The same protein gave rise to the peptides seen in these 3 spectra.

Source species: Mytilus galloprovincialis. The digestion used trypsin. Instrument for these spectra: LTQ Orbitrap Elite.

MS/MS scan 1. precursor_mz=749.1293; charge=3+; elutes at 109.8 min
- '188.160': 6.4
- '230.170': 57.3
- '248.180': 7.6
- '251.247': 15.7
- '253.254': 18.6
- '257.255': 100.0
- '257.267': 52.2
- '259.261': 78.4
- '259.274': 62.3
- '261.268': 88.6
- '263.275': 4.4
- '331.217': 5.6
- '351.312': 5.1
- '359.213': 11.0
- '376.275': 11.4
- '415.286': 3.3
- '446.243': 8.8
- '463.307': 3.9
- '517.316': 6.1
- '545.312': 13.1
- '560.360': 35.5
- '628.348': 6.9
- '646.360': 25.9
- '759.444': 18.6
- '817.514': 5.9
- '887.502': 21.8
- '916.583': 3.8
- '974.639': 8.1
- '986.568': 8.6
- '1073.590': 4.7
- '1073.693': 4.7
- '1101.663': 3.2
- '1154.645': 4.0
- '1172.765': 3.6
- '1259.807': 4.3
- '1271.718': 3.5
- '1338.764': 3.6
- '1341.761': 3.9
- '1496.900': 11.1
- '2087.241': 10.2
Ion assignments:
- intact tag, 230.170
- a1, 331.217
- b1, 359.213
- y1, 376.275
- b2, 446.243
- y2, 463.307
- a3, 517.316
- b3, 545.312
- y3, 560.360
- b4-H2O, 628.348
- b4, 646.360
- b5, 759.444
- b6, 887.502
- y5, 974.639
- b7, 986.568
- y7, 1172.765
- y8, 1259.807
Likeliest peptide: [TMT6plex]-ESVTLQVSVVGK[TMT6plex]PSK[TMT6plex]
Certainty: 0.99
Alternatives: none found

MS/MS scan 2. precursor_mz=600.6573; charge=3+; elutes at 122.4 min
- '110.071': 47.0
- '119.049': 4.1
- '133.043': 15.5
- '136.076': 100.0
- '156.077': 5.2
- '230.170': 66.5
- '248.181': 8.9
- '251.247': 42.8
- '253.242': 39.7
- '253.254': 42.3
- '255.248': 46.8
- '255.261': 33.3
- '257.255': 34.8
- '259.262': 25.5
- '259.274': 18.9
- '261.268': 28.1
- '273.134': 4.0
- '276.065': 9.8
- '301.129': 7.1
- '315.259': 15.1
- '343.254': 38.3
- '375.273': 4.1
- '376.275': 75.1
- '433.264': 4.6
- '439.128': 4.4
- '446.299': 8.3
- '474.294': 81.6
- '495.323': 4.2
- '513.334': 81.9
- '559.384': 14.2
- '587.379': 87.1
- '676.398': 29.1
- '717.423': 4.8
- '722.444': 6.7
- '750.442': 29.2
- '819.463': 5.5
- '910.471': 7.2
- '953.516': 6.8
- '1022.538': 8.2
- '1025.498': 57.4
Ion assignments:
- imm H, 110.071
- imm C(cam), 133.043
- imm Y, 136.076
- intact tag, 230.170
- YH-CO internal, 273.134
- C[Carbamidomethyl]D internal, 276.065
- YH internal, 301.129
- a1, 315.259
- b1, 343.254
- y1, 376.275
- YC[Carbamidomethyl]D internal, 439.128
- a2, 446.299
- b2, 474.294
- y2-H2O, 495.323
- y2, 513.334
- a3, 559.384
- b3, 587.379
- y3, 676.398
- a4, 722.444
- b4, 750.442
- b5, 910.471
- b6, 1025.498
Likeliest peptide: [TMT6plex]-LMLYC[Carbamidomethyl]DVYHK[TMT6plex]
Certainty: 0.99
Alternatives: none found

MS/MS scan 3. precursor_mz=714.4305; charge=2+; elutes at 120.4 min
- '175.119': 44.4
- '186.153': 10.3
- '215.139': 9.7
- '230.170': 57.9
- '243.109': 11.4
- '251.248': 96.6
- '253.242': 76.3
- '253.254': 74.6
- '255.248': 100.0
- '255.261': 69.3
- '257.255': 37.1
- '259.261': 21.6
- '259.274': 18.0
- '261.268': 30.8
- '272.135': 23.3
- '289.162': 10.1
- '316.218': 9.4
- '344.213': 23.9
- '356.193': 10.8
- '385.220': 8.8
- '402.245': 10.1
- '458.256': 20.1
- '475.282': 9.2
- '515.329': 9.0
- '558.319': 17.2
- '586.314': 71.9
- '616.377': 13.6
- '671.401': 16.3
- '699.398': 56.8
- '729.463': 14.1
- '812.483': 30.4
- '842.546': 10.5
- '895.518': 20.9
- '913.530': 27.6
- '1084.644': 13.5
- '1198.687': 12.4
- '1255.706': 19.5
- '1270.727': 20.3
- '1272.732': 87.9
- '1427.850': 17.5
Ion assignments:
- y1, 175.119
- intact tag, 230.170
- y2-NH3, 272.135
- y2, 289.162
- a1, 316.218
- b1, 344.213
- NQL internal, 356.193
- y3-NH3, 385.220
- y3, 402.245
- b2, 458.256
- y4, 515.329
- a3, 558.319
- b3, 586.314
- y5, 616.377
- a4, 671.401
- b4, 699.398
- y6, 729.463
- b5, 812.483
- y7, 842.546
- b6-H2O, 895.518
- b6, 913.530
- y9, 1084.644
- precursor, 1427.850
Likeliest peptide: [TMT6plex]-NNQLITILNR
Certainty: 0.99
Alternatives: none found

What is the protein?
Obscurin-RhoGEF (MGAL_10B050380, A0A8B6D3Z8).